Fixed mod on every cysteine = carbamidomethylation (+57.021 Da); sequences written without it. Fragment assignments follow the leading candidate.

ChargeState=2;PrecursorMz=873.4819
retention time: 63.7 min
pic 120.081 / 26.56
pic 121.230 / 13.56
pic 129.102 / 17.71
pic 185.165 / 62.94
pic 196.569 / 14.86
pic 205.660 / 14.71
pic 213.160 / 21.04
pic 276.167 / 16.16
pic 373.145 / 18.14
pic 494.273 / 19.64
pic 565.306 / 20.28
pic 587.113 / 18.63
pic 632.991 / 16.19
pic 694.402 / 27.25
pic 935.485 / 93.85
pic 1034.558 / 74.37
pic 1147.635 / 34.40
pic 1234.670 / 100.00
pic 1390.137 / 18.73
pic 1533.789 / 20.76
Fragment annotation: 494.27 y4, 565.31 y5, 935.49 y8, 1034.56 y9, 1147.64 y10, 1234.67 y11, 1533.79 y14, 213.16 b2, 185.17 a2, 120.08 F immonium
Peptide matches:
1) VIGNQSLVNE[Methyl]LAFTAR [0.40]
Precursor neutral mass: 1744.949 Da

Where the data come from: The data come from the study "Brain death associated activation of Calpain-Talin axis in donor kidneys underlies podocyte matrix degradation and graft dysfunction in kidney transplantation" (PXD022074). The origin of the sample is Homo sapiens. Sample details: run type: fraction series; material: kidney cortex biopsy, pooled; fraction: gel slice 17. The protease used was trypsin. MS instrument: Q Exactive HF.